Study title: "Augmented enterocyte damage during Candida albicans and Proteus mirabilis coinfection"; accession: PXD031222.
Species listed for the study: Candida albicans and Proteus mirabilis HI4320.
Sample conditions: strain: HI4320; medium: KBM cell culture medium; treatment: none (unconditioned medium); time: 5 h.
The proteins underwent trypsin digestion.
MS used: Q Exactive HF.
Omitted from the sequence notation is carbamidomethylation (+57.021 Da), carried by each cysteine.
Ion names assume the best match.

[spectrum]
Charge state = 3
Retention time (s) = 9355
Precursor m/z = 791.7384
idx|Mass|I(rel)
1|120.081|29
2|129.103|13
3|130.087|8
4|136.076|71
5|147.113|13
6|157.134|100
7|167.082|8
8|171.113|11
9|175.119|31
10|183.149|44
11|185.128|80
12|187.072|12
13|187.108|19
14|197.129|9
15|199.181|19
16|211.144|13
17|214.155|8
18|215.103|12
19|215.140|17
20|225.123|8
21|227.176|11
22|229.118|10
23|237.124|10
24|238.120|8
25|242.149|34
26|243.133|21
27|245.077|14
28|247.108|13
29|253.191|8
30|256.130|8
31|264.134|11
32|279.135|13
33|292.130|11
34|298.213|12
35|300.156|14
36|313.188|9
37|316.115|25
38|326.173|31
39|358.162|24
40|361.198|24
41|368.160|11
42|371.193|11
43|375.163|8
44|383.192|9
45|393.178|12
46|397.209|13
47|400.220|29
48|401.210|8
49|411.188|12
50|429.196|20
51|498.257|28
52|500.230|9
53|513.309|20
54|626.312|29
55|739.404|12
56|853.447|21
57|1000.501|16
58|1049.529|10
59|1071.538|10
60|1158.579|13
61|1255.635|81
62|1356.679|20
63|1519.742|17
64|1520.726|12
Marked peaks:
175.119  y1
361.198  y2
498.257  y3
626.312  y4
739.404  y5
853.447  y6
1000.501  y7
1071.538  y8
1158.579  y9
1255.635  y10
1356.679  y11
1519.742  y12
185.128  b2
298.213  b3
157.134  a2
187.072  DA internal
199.181  LL-CO internal
214.155  LQ-CO internal
215.140  LE-CO internal
225.123  LE-H2O internal
227.176  LL internal
238.120  PSA-H2O internal
242.149  LQ internal
243.133  LE internal
245.077  ED internal
256.130  PSA internal
264.134  QY-CO internal
292.130  QY internal
300.156  DAL internal
313.188  ALQ internal
316.115  EDA internal
358.162  LED internal
375.163  QYT-H2O internal
393.178  QYT internal
429.196  LEDA internal
120.081  immonium F
136.076  immonium Y
First choice: ALLEDALQYTPSAFNLQHWR
Confidence in the match: very high
Could also be: none
PTMs: none
Error: +0.9 ppm
Bonds covered: 14 of 19
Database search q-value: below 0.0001
Protein's organism: Proteus mirabilis
Observed mass: 2372.193 Da